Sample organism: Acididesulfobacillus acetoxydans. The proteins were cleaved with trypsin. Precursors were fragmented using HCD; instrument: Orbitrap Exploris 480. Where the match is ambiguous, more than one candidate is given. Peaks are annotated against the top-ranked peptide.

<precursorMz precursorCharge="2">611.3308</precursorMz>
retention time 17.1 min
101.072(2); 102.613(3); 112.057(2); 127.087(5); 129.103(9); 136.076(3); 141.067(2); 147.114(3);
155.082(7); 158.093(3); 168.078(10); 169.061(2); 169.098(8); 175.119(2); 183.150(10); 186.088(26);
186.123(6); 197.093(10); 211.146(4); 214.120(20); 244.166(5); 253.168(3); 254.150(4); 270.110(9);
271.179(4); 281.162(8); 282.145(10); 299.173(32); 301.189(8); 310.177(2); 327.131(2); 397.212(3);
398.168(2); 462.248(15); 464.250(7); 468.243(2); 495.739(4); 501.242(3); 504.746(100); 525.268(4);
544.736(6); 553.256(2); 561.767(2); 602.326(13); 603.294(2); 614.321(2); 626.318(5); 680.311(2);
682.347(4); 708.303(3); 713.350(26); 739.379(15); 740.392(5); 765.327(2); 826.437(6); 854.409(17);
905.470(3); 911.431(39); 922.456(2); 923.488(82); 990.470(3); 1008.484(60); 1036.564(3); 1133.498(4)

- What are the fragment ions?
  [(147.114, "y1 +K"), (310.177, "y2 +Y"), (397.212, "y3 +S"), (468.243, "y4 +A"), (525.268, "y5 +G"), (626.318, "y6 +T"), (713.350, "y7 +S"), (826.437, "y8 +I"), (923.488, "y9 +P"), (462.248, "y9^2"), (1036.564, "y10 +I"), (186.088, "b2 +QG"), (299.173, "b3 +I"), (129.103, "y1-H2O"), (905.470, "y9-H2O"), (168.078, "b2-H2O"), (169.061, "b2-NH3"), (281.162, "b3-H2O"), (282.145, "b3-NH3"), (101.072, "a1"), (158.093, "a2"), (271.179, "a3"), (602.326, "precursor-H2O^2"), (183.150, "internal IP-CO"), (211.146, "internal IP"), (136.076, "immonium Y")]

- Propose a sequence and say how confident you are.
  QGIPISTGASYK
Confidence: firm
Further peaks fit a co-eluting peptide: VNPGDGAFYGPK, 2+, precursor 611.30. Ions: b2 214.120, y2 244.166, y3 301.189, y4 464.250, y7 739.379, y8 854.409, y9 911.431, y10 1008.484